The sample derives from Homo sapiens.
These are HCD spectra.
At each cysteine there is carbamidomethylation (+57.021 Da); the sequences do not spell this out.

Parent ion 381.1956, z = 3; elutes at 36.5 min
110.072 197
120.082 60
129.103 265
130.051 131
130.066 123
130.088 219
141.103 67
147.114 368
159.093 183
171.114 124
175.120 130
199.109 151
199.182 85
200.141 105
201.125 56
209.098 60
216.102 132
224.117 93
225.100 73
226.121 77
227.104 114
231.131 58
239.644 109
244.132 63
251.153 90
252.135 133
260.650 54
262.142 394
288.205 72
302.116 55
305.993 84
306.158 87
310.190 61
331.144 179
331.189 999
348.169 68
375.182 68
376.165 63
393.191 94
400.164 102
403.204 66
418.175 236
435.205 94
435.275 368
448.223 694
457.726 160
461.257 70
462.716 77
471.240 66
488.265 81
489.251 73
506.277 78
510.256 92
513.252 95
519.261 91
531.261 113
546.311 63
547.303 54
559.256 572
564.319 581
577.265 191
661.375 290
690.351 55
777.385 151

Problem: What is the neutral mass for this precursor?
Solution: 1140.565 Da, obtained as 3 × (m/z − 1.00728).

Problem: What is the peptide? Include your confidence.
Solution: NIHSLEWDK - 0.99

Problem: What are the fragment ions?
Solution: y1 at 147.114 | y2 at 262.142 | y3 at 448.223 | y4 at 577.265 | y5 at 690.351 | y6 at 777.385 | y7 2+ at 457.726 | y1-H2O at 129.103 | y1-NH3 at 130.088 | y2-H2O at 244.132 | y3-NH3 2+ at 216.102 | y4-H2O at 559.256 | b3-NH3 at 348.169 | b4-NH3 at 435.205 | b5-H2O at 547.303 | a2 at 200.141 | immonium H at 110.072 | immonium W at 159.093

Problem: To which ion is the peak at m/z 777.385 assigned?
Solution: The peak at m/z 777.385 is y6: the last 6 residues (SLEWDK), charge 1+.

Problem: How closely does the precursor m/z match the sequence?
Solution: We calculate m/z 381.1927, so the error is +7.5 ppm.